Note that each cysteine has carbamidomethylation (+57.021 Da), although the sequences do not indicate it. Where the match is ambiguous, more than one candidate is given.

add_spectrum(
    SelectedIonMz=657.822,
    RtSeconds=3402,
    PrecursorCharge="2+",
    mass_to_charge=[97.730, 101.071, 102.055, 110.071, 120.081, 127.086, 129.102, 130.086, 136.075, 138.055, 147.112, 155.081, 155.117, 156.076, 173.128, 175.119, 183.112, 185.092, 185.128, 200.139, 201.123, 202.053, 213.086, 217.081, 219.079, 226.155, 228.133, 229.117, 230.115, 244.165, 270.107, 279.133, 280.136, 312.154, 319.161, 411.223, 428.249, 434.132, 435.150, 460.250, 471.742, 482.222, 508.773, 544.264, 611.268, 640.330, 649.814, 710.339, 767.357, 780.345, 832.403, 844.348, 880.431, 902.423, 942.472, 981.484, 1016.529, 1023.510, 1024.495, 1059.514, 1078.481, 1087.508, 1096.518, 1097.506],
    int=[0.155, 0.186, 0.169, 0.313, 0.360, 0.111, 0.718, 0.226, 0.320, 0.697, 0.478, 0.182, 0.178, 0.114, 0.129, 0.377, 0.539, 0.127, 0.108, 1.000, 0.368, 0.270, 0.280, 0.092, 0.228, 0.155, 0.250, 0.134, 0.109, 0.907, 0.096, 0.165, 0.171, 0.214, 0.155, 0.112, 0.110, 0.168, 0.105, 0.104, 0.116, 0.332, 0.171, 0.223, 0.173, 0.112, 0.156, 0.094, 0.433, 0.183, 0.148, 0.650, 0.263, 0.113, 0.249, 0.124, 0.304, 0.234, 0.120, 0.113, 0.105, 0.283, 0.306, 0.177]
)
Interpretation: NLPDVVM(ox)NGDPK - 0.90
Molecular formula: C55H91N15O20S
Calculated monoisotopic mass: 1313.6286 Da
Marked peaks:
129.10,y1-H2O
130.09,y1-NH3
147.11,y1
200.14,a2
226.16,y2-H2O
228.13,b2
244.17,y2
270.11,int. GDP
312.15,int. PDV
411.22,int. PDVV
434.13,int. M(ox)NGD
1023.51,y10-CH4SO
1087.51,y10

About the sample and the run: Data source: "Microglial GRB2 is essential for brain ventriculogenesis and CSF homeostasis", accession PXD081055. The specimen is from Mus musculus. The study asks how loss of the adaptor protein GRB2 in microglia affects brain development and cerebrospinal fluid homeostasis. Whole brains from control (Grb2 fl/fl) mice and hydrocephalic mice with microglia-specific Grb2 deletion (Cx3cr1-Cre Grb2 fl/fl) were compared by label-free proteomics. The sample: material: whole brain; genotype: wild type (Grb2 fl/fl control). Cleavage enzyme: trypsin. How were the spectra acquired? On Q Exactive Plus, using HCD.